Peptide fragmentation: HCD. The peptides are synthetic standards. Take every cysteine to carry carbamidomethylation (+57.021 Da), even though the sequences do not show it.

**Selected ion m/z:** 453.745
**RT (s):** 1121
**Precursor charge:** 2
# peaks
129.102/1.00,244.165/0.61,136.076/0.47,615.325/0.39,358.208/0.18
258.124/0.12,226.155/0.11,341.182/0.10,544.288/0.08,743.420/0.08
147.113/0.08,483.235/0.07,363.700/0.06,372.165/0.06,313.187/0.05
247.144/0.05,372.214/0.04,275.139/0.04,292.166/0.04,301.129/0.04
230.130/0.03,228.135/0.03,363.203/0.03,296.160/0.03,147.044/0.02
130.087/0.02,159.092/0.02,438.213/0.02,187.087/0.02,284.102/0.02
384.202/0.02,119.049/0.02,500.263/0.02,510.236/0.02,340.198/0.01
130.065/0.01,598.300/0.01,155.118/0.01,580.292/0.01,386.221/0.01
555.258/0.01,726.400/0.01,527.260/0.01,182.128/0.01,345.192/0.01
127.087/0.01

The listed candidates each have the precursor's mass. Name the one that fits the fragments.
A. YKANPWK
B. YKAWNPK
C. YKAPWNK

Answer: B, YKAWNPK.

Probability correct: 99%
Ion assignments: 147.11 = y1; 244.17 = y2; 358.21 = y3; 544.29 = y4; 615.33 = y5; 743.42 = y6; 372.21 = y6++; 292.17 = b2; 363.20 = b3; 129.10 = y1-H2O; 130.09 = y1-NH3; 226.16 = y2-H2O; 340.20 = y3-H2O; 341.18 = y3-NH3; 527.26 = y4-NH3; 598.30 = y5-NH3; 726.40 = y6-NH3; 363.70 = y6-NH3++; 275.14 = b2-NH3; 345.19 = b3-H2O; 230.13 = int AW-CO; 258.12 = int AW; 301.13 = int WN; 372.17 = int AWN; 386.22 = int KAW; 500.26 = int KAWN; 136.08 = immonium Y; 159.09 = immonium W